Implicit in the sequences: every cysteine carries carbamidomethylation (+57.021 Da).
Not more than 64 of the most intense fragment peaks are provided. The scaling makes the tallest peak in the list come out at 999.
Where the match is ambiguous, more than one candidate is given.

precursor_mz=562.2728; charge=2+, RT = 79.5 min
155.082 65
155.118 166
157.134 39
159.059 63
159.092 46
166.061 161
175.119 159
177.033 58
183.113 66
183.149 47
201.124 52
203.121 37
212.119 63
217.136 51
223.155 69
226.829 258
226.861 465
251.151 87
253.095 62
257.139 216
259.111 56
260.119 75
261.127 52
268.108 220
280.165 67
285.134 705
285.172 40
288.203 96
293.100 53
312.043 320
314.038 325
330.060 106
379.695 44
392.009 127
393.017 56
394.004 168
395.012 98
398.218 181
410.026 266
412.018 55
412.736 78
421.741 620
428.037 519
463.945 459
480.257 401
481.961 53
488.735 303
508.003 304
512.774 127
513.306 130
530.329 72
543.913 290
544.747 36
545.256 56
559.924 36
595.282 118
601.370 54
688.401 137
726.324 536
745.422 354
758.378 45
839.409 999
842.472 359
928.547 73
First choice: FHLMDFGTR
Assignment confidence: very strong
Modifications: none
Elemental formula: C51H74N14O13S
Precursor error: +2.7 ppm
Intensity explained: 31%
Protein match: Nicotinate phosphoribosyltransferase (pncB, Q8XDE8)
Location: 169-177
Neutral mass: 1122.531 Da
Identified fragments: y1 = 175.119 | y4 = 480.257 | y5 = 595.282 | y6 = 726.324 | y7 = 839.409 | y8^2+ = 488.735 | b2 = 285.134 | b3 = 398.218 | a2 = 257.139

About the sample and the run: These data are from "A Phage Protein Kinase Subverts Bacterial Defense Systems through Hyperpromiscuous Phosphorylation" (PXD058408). Organism(s): Escherichia coli. Cells were lysed in guanidinium buffer, proteins precipitated on filter plates and digested with trypsin, and phosphopeptides enriched with Fe-NTA beads. Experimental condition: material: cells. The protein sample was treated with trypsin for digestion. Fragmentation by HCD.